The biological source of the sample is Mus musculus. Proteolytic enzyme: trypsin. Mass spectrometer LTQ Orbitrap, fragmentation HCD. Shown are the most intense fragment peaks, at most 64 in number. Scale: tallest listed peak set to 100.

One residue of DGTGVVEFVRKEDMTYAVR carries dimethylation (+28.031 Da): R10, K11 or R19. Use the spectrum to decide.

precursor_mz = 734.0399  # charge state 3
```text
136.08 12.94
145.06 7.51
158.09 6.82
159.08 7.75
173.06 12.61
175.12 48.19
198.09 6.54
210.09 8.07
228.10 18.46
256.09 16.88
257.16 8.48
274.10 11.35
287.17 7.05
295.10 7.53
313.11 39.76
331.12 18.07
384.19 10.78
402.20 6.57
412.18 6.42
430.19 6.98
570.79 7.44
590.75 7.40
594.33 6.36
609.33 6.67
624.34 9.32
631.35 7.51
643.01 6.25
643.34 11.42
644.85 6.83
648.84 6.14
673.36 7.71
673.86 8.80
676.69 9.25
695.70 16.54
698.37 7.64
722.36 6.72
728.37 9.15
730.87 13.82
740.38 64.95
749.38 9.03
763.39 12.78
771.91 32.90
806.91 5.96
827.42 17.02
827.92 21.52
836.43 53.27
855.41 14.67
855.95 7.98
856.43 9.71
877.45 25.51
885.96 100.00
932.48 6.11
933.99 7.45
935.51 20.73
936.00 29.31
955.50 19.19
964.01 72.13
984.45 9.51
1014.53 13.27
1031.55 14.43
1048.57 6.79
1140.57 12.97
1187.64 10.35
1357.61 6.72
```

Compatible with y9^2 at 570.79 and y9 at 1140.57: K11. Not compatible: R10. The evidence from y1 at 175.12, y6 at 740.38 and y7 at 855.41 fits K11 and not R19. K11 bears the modification, and the peptide is DGTGVVEFVRK(+28.03)EDMTYAVR.

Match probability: 90%
Peak annotations: 175.12: y1, 609.33: y5, 740.38: y6, 855.41: y7, 984.45: y8, 1140.57: y9, 570.79: y9^2, 648.84: y10^2, 698.37: y11^2, 771.91: y12^2, 836.43: y13^2, 885.96: y14^2, 935.51: y15^2, 964.01: y16^2, 643.01: y16^3, 1014.53: y17^2, 676.69: y17^3, 695.70: y18^3, 173.06: b2, 274.10: b3, 331.12: b4, 430.19: b5, 673.36: b12^2, 730.87: b13^2, 158.09: y1-NH3, 257.16: y2-NH3, 722.36: y6-H2O, 763.39: y12-NH3^2, 827.42: y13-H2O^2, 827.92: y13-NH3^2, 877.45: y14-NH3^2, 955.50: y16-NH3^2, 256.09: b3-H2O, 313.11: b4-H2O, 412.18: b5-H2O, 145.06: a2, 402.20: a5, 728.37: prec-NH3^3, 159.08: internal-GT, 136.08: immonium Y, 643.34: y16^3+i, 673.86: b12^2+i